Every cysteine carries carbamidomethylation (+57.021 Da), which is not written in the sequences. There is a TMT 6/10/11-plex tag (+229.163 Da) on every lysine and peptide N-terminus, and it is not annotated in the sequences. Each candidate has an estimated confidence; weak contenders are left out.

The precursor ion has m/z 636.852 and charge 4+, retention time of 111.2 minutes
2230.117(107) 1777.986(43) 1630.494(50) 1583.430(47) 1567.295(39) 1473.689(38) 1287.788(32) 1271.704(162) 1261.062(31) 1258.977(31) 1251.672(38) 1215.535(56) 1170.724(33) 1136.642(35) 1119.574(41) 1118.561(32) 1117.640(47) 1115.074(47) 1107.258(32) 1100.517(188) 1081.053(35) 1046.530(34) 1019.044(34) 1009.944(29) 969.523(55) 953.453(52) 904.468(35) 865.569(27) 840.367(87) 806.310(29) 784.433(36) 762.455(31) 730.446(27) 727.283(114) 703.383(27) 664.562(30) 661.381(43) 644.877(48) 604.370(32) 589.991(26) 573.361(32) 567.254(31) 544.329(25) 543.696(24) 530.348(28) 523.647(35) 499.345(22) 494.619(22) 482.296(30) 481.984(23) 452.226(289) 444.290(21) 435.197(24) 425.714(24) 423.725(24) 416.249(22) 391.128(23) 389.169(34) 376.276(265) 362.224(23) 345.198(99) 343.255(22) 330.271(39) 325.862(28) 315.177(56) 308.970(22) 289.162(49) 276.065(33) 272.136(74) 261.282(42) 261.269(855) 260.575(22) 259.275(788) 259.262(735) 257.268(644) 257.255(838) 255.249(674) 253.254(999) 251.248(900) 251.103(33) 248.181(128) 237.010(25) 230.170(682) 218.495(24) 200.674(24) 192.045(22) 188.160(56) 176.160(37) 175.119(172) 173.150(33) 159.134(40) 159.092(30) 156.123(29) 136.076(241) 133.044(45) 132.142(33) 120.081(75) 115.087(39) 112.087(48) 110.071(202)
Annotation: 175.119 (y1+) | 289.162 (y2+) | 452.226 (y3+) | 567.254 (y4+) | 727.283 (y5+) | 840.367 (y6+) | 953.453 (y7+) | 1100.517 (y8+) | 345.198 (b1+) | 482.296 (b7+++) | 272.136 (y2-NH3+) | 435.197 (y3-NH3+) | 112.087 (R-NH3 immonium) | 120.081 (F immonium) | 133.044 (C(cam) immonium) | 136.076 (Y immonium) | 230.170 (whole tag)
Peptide: DKNVGKDFLLCDYNR [probable]
Modified residues: only the fixed ones | Calculated mass: 2543.3775 Da | Share of listed intensity explained: 19% | Backbone bonds with an ion: 9 of 14 | Source protein: F-actin-capping protein subunit beta (MGAL_10B051770, A0A8B6EAL5) | Location: 52-66 | Precursor neutral mass: 2543.379 Da | Residues the ladder does not order: K2-D7

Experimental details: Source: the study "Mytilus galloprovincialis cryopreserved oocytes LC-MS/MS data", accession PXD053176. Taxon: Mytilus galloprovincialis. The sample: material: oocytes; multiplexed conditions: seawater control, DMSO 1.5 M, ethylene glycol 1.5 M, each cryoprotectant with flash freezing or monitored slow freezing; fraction: 6. Digestion: trypsin. Instrument = LTQ Orbitrap Elite.